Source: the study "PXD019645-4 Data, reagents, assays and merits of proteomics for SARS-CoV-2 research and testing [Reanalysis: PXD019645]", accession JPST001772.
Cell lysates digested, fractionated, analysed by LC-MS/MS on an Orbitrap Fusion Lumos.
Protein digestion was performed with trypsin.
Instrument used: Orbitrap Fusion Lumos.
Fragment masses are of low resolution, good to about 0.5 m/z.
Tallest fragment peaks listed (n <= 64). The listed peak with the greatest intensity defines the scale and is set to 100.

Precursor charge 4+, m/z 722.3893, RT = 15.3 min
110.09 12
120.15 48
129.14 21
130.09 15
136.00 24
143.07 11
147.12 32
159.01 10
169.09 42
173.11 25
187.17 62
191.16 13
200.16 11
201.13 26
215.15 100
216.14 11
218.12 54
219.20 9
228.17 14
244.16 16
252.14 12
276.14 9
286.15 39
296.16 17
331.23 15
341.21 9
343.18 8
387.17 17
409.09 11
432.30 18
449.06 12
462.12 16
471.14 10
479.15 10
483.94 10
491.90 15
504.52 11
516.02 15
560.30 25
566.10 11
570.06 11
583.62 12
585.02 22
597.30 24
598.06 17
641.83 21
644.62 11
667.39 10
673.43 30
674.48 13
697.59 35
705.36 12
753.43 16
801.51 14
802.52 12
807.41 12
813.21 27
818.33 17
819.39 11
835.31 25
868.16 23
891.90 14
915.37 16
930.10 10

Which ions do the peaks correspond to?
imm H 110.09 | imm F 120.15 | y1-H2O 129.14 | imm Y 136.00 | y1 147.12 | a2 187.17 | y2-H2O 200.16 | y2-NH3 201.13 | b2 215.15 | y2 218.12 | b3 286.15 | y3 331.23 | y4 432.30 | y5 560.30 | y10²⁺ 597.30 | y6 673.43 | y6 isotope 674.48 | y12²⁺ 697.59 | y7 801.51

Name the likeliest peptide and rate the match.
1. VDAFQDLHNLNLLSLYDNKLQTIAK, probability 0.99

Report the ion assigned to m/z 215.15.
m/z 215.15: b2, the first 2 residues (VD), charge 1+.

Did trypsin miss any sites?
1 (after K19).

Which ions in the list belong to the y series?
y1, y2, y3, y4, y5, y6, y7, y10 and y12.